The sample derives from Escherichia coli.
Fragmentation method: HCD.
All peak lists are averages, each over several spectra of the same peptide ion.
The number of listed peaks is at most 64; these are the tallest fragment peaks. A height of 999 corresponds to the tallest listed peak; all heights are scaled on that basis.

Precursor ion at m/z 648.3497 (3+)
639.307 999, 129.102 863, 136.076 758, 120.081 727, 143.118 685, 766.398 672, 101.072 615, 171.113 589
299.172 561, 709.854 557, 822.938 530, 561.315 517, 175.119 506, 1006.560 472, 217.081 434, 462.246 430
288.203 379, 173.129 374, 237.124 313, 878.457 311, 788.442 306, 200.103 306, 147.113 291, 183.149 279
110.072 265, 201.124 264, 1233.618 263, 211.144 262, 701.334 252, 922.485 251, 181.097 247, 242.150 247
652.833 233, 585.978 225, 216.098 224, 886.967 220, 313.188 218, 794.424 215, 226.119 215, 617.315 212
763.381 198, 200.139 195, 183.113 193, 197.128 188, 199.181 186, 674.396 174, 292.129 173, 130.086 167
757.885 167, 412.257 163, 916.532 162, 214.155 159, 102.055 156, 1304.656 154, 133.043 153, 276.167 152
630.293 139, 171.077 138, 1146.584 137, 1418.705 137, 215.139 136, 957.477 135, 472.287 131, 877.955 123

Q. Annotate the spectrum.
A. y1 +R at 175.12, y2 +T at 276.17, y3 +W at 462.25, y4 +V at 561.32, y5 +I at 674.40, y6 +N at 788.44, y7 +K at 916.53, y9 +DD at 1146.58, y10 +S at 1233.62, y10²⁺ at 617.32, y11 +A at 1304.66, y11²⁺ at 652.83, y12 +N at 1418.71, y12²⁺ at 709.85, y13²⁺ +L at 766.40, y14²⁺ +L at 822.94, y15²⁺ +Q at 886.97, y16²⁺ +A at 922.49, b2 +VA at 171.11, b3 +Q at 299.17, b4 +L at 412.26, y12-NH3²⁺ at 701.33, y13-NH3²⁺ at 757.89, y15-H2O²⁺ at 877.96, y15-NH3²⁺ at 878.46, a2 at 143.12, internal AQ at 200.10, internal QL-CO at 214.16, internal QL at 242.15, internal AQL at 313.19, imm(Q) at 101.07

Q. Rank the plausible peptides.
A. VAQLLNASDDKNIVWTR
Estimated confidence: 0.99

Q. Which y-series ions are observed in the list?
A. y1, y2, y3, y4, y5, y6, y7, y9, y10, y11, y12, y13, y14, y15 and y16.